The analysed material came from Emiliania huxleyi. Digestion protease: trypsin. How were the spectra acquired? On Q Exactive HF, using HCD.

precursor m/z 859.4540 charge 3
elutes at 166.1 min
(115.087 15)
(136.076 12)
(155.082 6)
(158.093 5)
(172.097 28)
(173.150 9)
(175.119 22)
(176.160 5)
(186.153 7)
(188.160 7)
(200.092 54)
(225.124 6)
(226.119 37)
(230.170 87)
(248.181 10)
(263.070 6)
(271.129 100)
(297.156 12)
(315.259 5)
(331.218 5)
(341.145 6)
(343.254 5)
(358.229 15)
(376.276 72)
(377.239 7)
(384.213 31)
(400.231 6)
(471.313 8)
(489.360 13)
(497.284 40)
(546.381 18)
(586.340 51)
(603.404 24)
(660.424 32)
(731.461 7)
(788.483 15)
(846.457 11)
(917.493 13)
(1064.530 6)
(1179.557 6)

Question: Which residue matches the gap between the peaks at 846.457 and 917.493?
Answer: The interval measures 71.036 and matches alanine (A), residue mass 71.037.

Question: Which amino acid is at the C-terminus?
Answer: K (lysine).

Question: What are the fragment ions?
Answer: [(136.076, "immonium Y"), (230.170, "cleaved tag"), (297.156, "int(PQA)"), (341.145, "int(DPQ)"), (358.229, "b1"), (376.276, "y1"), (471.313, "b2"), (489.360, "y2"), (546.381, "y3"), (586.340, "b3"), (603.404, "y4"), (660.424, "y5"), (731.461, "y6"), (788.483, "y7"), (846.457, "b5"), (917.493, "b6"), (1064.530, "b7"), (1179.557, "b8")]

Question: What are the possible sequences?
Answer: [+229.1629]-QLDPYAM[+15.9949]DPQAAELGAGGGLK[+229.1629] - 0.99

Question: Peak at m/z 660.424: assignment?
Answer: Assignment for m/z 660.424: y5, i.e. the last 5 residues (GGGLK), charge 1+.